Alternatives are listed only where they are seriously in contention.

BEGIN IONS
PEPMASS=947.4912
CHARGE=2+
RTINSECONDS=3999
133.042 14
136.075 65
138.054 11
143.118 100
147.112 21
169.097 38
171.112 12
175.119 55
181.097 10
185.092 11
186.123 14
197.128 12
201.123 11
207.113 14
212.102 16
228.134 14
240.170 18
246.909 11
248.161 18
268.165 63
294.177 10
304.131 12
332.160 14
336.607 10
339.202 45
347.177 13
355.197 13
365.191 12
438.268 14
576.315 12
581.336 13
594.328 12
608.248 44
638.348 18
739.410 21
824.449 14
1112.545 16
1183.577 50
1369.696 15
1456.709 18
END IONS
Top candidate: (cam)-LPAVSSVAC(cam)GASVGYAVTK 0.85
Chemical formula: C82H136N22O27S; Calculated mass: 1892.9666 Da; Precursor mass error: +0.7 ppm; Intensity explained: 65%; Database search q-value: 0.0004; Source protein: Regulator of chromosome condensation (RCC1, P18754); Neutral mass: 1892.968 Da; Order not shown by the fragments: S6-V7, C9-A11, S12-V13, Y15-V17
What each peak is:
133.042 imm C(cam)
136.075 imm Y
143.118 a(1)
147.112 y(1)
169.097 int(PA)
171.112 b(1)
201.123 int(VT)
240.170 a(2)
248.161 y(2)
268.165 b(2)
339.202 b(3)
355.197 int(PAVS)
438.268 b(4)
581.336 y(5)
594.328 b(6)-H2O
638.348 y(6)
824.449 y(8)
1112.545 y(11)
1183.577 y(12)
1369.696 y(14)
1456.709 y(15)

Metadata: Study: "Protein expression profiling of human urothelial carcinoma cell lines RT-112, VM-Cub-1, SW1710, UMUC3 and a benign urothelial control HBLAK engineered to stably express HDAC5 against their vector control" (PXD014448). The sample originates from Homo sapiens. The study examines how stable lentiviral overexpression of HDAC5 changes the proteome of four urothelial carcinoma cell lines (RT112, VM-Cub-1, SW1710, UM-UC-3), each compared with its vector-only control. A benign immortalized urothelial cell line (HBLAK) with vector only was included as a non-cancerous reference. Sample details: strain: RT-112; material: cultured cells; genotype: HDAC5 overexpression (lentiviral); health: urothelial carcinoma; medium: DMEM GlutaMAX with 10% fetal calf serum. The protein sample was treated with trypsin for digestion. Instrument = Q Exactive; fragmentation = HCD.